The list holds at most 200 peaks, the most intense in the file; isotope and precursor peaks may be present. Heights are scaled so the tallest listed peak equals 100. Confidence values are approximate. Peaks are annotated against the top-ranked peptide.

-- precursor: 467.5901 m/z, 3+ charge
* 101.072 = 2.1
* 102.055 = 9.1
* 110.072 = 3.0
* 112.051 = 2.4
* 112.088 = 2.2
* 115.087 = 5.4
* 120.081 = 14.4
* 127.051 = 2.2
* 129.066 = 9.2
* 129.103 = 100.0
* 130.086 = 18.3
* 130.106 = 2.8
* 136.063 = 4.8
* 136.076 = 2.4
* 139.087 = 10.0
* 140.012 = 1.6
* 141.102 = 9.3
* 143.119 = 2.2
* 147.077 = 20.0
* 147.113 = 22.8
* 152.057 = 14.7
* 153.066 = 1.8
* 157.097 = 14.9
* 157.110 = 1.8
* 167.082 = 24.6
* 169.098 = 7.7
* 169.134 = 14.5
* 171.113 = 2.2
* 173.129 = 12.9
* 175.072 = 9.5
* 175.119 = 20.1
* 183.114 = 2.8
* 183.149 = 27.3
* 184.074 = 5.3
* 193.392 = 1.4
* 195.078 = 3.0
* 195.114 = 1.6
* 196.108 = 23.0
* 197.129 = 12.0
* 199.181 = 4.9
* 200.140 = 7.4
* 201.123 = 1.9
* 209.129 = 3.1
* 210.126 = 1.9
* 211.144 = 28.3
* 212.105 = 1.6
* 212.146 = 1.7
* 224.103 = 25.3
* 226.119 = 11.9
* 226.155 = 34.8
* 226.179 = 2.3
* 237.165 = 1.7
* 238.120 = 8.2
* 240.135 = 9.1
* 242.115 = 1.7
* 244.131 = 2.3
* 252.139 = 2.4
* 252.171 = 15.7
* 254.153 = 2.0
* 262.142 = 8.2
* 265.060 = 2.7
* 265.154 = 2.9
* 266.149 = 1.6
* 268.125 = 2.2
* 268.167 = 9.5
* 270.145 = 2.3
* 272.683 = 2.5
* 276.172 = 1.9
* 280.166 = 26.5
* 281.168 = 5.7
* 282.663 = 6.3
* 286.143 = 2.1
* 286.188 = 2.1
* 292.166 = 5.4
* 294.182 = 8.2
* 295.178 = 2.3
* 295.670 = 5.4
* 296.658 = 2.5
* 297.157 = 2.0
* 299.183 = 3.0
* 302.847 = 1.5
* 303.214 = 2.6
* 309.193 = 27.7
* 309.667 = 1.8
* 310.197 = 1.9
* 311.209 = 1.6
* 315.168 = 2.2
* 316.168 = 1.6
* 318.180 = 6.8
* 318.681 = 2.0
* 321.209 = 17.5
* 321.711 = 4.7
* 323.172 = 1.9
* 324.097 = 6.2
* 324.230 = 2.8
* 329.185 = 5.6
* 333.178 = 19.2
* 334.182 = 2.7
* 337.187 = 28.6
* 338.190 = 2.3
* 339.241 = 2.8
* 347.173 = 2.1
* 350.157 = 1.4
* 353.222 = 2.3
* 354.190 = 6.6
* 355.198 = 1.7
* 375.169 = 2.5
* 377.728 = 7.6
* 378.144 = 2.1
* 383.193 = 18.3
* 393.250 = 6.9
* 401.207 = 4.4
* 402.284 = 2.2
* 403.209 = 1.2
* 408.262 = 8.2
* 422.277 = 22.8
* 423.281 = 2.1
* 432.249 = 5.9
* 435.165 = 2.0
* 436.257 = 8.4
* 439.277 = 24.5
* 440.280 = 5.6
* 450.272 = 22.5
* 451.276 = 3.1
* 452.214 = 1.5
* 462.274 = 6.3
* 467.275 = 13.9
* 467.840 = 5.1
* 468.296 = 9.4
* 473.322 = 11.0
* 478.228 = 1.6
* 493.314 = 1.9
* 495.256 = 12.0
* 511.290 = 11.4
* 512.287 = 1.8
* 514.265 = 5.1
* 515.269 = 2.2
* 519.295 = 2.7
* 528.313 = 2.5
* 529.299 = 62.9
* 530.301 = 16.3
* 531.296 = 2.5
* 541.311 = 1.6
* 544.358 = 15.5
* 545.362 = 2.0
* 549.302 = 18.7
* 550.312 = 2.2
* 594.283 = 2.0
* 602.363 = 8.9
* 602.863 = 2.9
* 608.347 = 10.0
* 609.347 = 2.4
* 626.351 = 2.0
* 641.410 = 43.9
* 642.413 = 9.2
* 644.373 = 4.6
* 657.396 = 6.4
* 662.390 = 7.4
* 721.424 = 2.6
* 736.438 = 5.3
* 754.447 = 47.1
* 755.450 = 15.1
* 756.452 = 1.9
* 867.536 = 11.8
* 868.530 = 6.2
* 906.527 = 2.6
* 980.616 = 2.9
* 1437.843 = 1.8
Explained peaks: y1 +K 147.11; y2 +D 262.14; y3 +A 333.18; y4 +V 432.25; y5 +P 529.30; y5^2 265.15; y6 +K 657.40; y7 +P 754.45; y7^2 377.73; y8 +I 867.54; y9 +I 980.62; b2 +VG 157.10; b3 +S(+79.97) 324.10; y1-NH3 130.09; y2-H2O 244.13; y3-H2O 315.17; y5-H2O 511.29; y7-H2O 736.44; y12-H3PO4^2 602.36; b2-H2O 139.09; b3-H3PO4 226.12; b4-H3PO4 323.17; b5-H3PO4 436.26; a2 129.10; int PVA 268.17; int VAD 286.14; int PII 324.23; int IPK 339.24; int S(+79.97)PI 378.14; int PVAD 383.19; int PKPV 422.28; int GS(+79.97)PI 435.17; int PKPVA 493.31; int PKPVAD 608.35; a2+i 130.11; y3+i 334.18; int PKPV+i 423.28; y5+i 530.30; y12-H3PO4^2+i 602.86; int PKPVAD+i 609.35; y7+i 755.45; y7+2i 756.45
Candidate: VGS(+79.97)PIIPKPVADK
How sure: firm, 99%
PTMs: phosphorylation on S3 | Chemical formula: C61H106N15O20P | Precursor error: +0.6 ppm | Matched intensity: 36% | Backbone bonds with an ion: 11 of 12 | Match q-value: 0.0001 | Taxon: Neurospora crassa | Neutral mass: 1399.748 Da | Residues the ladder does not order: V1-G2

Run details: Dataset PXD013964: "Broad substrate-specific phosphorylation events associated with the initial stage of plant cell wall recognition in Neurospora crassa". Biological source: Neurospora crassa. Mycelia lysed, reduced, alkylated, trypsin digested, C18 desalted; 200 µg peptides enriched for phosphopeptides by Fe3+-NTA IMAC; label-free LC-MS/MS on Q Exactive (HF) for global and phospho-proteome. Sample conditions: strain: FGSC 2489; genotype: wild type; medium: Vogel's salts, pre-grown on 2% sucrose; treatment: cellobiose; dose: 0.5%; time: 2 minute; extract: IMAC phosphopeptide enrichment. The peptides come from proteins digested with trypsin.